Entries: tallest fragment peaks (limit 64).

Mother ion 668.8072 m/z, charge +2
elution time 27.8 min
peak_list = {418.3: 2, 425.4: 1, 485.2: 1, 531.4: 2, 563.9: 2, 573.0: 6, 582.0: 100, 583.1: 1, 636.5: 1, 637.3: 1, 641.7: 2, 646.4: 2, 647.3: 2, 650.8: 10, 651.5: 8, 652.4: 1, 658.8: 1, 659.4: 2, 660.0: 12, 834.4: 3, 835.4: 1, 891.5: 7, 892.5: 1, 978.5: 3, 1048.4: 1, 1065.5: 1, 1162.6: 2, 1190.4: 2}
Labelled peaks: 531.4 = y5, 573.0 = y12-H2O(2+), 582.0 = y12(2+), 646.4 = y6, 660.0 = parent-H2O(2+), 834.4 = y8, 835.4 = y8 13C, 978.5 = y10
Candidates, best first:
- SSPSSGGMDIEAAK (99%)
Theoretical neutral mass: 1335.5976 Da
Precursor error: +1.6 ppm
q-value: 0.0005
Order not shown by the fragments: P3-S4, S5-G6, G7-M8, I10-K14

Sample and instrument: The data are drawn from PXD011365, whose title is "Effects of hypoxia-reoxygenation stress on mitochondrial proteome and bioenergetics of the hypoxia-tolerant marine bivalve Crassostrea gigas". The origin of the sample is Magallana gigas. The sample: material: gill mitochondria. The peptides result from digestion with trypsin. The data were collected using CID fragmentation. Fragment m/z values are accurate only to about 0.5.